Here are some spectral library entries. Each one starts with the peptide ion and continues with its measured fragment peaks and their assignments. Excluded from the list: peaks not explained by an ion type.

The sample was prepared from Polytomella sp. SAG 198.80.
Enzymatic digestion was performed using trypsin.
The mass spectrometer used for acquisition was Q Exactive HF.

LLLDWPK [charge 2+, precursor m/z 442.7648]
129.102  7 "y1-H2O"
147.112  6 "y1"
159.091  5 "imm(W)"
199.180  19 "a2"
227.176  7 "b2"
244.165  38 "y2"
342.202  9 "internal-LLD"
430.244  26 "y3"
658.354  100 "y5"
Chance of being right: 99%

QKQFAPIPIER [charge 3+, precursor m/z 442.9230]
120.081  8 "b2-H2O 2+"
175.119  8 "y1"
257.653  5 "y4 2+"
304.161  3 "y2"
417.246  7 "y3"
497.272  12 "y4-NH3"
514.299  100 "y4"
585.315  10 "b5-H2O"
603.327  3 "b5"
627.381  7 "y5"
724.436  32 "y6"
Chance of being right: 99%